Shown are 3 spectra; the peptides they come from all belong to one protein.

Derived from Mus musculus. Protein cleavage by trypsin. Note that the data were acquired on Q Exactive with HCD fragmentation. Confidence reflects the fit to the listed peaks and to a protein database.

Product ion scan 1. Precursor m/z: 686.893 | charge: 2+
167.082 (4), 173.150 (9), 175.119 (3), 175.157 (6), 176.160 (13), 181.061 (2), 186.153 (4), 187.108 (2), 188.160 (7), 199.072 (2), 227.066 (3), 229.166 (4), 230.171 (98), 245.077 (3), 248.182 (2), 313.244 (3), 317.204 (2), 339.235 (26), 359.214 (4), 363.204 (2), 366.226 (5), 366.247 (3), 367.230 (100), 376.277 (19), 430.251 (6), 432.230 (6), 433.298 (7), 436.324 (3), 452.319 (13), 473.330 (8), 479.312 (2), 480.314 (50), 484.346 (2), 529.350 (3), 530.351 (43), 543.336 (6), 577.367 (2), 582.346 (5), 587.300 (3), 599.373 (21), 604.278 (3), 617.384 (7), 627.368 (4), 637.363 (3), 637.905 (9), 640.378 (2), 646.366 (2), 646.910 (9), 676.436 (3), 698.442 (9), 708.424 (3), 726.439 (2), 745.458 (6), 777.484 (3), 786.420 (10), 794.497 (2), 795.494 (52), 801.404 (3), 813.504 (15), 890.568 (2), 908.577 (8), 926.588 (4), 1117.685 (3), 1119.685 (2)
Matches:
1) [TMT6plex]-HLPVS[Phospho]PGK[TMT6plex], probability 0.99
Peak identities: b1 at 367.230; cleaved tag at 230.171; y6-H3PO4 at 795.494; b2 at 480.314; y3 at 530.351; a1 at 339.235; y4-H3PO4 at 599.373; y1 at 376.277; a2 at 452.319; p-H3PO4^2 at 637.905; y5-H3PO4 at 698.442; y7-H3PO4 at 908.577; y2 at 433.298; b5-H3PO4 at 745.458; b4 at 676.436; b3 at 577.367

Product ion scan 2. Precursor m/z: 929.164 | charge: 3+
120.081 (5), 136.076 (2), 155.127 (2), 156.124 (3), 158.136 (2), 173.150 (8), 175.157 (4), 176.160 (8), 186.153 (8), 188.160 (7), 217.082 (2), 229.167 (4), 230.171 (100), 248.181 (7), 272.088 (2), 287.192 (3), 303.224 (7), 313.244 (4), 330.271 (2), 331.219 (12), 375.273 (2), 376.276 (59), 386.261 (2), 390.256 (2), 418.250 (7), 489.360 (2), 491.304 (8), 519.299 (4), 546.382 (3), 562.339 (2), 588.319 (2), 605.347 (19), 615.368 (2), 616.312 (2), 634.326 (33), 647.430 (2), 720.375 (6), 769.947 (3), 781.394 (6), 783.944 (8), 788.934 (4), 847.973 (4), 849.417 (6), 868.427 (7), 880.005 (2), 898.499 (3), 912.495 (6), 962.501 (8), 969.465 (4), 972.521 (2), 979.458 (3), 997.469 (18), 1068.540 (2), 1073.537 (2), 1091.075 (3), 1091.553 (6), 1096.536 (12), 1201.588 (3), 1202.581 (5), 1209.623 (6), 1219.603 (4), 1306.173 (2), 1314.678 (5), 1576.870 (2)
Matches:
1) [TMT6plex]-TSTDFSEVIK[TMT6plex]QELEDNDK[TMT6plex], probability 0.99
Peak identities: cleaved tag at 230.171; y1 at 376.276; b4 at 634.326; y3 at 605.347; b7 at 997.469; b1 at 331.219; b8 at 1096.536; y2 at 491.304; b10^2 at 783.944; y6 at 962.501; a1 at 303.224; b6 at 868.427; b2 at 418.250; y7 at 1091.553; b5 at 781.394; y4 at 720.375; b9 at 1209.623; b12^2 at 912.495; y5 at 849.417; imm(F) at 120.081; y8-NH3 at 1202.581; y9^2 at 788.934; b11^2 at 847.973; y8 at 1219.603; b3 at 519.299; b7-H2O at 979.458; y8-H2O at 1201.588; b15^2 at 1091.075; y7-H2O at 1073.537; a2 at 390.256; a8 at 1068.540; int. TD at 217.082; y3-NH3 at 588.319; int. K[TMT6plex]QE at 615.368; y9 at 1576.870; b4-H2O at 616.312

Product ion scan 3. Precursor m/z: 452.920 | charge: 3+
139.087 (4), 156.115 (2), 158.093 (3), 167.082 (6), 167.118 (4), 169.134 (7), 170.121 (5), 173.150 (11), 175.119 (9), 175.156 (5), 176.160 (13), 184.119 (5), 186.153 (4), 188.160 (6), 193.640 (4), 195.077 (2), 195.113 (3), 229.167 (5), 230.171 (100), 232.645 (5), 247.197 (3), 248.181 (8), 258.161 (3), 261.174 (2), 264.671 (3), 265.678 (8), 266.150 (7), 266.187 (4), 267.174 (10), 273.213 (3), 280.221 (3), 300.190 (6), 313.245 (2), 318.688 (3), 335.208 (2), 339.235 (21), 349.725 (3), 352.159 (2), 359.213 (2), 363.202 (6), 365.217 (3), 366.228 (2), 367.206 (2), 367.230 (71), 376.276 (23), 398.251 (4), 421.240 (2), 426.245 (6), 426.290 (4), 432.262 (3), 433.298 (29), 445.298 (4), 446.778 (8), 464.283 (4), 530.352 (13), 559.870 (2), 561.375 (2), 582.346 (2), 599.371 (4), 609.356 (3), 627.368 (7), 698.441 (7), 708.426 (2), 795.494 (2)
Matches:
1) [TMT6plex]-HPPVS[Phospho]PGK[TMT6plex], probability 0.99
Peak identities: cleaved tag at 230.171; b1 at 367.230; y2 at 433.298; y1 at 376.276; a1 at 339.235; y3 at 530.352; y7-H3PO4^2 at 446.778; y3^2 at 265.678; y5-H3PO4 at 698.441; y4-H3PO4^2 at 300.190; b2^2 at 232.645; b1^2 at 184.119; b2 at 464.283; y4-H3PO4 at 599.371; y6-H3PO4^2 at 398.251; int. PP-CO at 167.118; y5-H3PO4^2 at 349.725; int. PP at 195.113; b5-H3PO4^2 at 365.217; y6-H3PO4 at 795.494

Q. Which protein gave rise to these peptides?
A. Ankyrin-2 (Ank2, Q8C8R3).